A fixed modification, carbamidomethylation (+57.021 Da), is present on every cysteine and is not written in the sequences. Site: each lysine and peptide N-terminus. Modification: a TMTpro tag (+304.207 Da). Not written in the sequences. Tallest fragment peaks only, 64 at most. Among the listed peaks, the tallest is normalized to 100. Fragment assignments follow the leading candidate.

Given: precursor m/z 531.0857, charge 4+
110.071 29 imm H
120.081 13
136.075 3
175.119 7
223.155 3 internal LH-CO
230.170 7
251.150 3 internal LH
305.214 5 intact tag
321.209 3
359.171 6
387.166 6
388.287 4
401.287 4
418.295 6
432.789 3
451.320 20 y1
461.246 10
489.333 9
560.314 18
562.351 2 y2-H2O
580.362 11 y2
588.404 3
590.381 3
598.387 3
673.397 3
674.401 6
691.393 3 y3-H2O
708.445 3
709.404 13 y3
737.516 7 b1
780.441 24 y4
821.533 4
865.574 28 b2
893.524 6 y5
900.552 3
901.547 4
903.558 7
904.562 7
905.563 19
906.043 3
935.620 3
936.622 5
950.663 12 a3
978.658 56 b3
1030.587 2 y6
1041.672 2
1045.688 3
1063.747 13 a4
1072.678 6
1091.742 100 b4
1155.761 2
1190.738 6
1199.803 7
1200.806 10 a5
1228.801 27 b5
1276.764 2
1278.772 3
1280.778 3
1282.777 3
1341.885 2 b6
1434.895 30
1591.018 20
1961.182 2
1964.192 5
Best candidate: KQLLHLAEEK
Confidence: 0.99
PTMs: only the fixed ones
Chemical formula: C78[13C]21H168N18[15N]6O25
Calculated mass: 2120.3139 Da
Precursor mass error: -0.1 ppm
Bond coverage: 9 of 9
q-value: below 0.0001
Protein match: Vigilin (Hdlbp, Q8VDJ3)
Position in protein: 714-723
Protein's organism: Mus musculus
Precursor neutral mass: 2120.314 Da

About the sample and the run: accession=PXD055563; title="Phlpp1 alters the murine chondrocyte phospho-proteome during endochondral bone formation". This sample is of Mus musculus origin. The sample: material: chondrocytes; extract: total protein (unenriched); fraction: 05. The peptides come from proteins digested with trypsin. Spectra from Orbitrap Fusion Lumos.